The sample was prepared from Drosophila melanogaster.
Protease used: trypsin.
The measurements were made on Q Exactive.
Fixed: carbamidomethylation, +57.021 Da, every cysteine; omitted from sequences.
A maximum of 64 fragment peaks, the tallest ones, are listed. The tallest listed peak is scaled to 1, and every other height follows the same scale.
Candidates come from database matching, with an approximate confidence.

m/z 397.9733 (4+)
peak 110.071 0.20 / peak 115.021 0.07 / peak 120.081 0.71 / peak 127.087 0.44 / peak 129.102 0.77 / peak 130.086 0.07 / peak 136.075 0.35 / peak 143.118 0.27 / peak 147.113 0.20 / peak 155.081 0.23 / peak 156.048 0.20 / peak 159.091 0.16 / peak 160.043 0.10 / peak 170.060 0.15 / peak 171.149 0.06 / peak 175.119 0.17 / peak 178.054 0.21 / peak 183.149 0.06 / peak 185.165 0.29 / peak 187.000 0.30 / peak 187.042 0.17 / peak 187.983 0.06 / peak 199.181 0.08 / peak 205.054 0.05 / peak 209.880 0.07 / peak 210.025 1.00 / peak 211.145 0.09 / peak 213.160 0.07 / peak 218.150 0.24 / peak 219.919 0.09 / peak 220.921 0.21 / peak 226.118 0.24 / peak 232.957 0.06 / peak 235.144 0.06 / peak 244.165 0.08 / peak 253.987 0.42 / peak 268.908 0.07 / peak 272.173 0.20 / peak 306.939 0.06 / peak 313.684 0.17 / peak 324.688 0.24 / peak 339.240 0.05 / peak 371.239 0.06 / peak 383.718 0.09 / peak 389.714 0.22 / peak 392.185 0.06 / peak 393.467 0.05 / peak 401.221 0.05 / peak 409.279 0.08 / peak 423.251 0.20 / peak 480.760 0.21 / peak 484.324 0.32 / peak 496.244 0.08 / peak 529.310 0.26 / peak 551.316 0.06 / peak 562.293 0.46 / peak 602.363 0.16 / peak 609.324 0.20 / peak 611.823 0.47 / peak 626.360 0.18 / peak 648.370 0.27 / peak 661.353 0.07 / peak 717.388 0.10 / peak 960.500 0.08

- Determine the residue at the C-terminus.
  Lysine, i.e. K.

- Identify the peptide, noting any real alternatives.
  GPLVVYDKDEGLRK
How sure: near certain, 99%

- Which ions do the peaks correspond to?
  127.087: a2
129.102: y1-H2O
130.086: y1-NH3
136.075: Imm-Y
147.113: y1
155.081: b2
383.718: y13++++
393.467: p-H2O++++
409.279: int PLVV
423.251: y7++
480.760: y8++
562.293: y9++
602.363: y5
611.823: y10++
661.353: y11++
717.388: y6
960.500: y8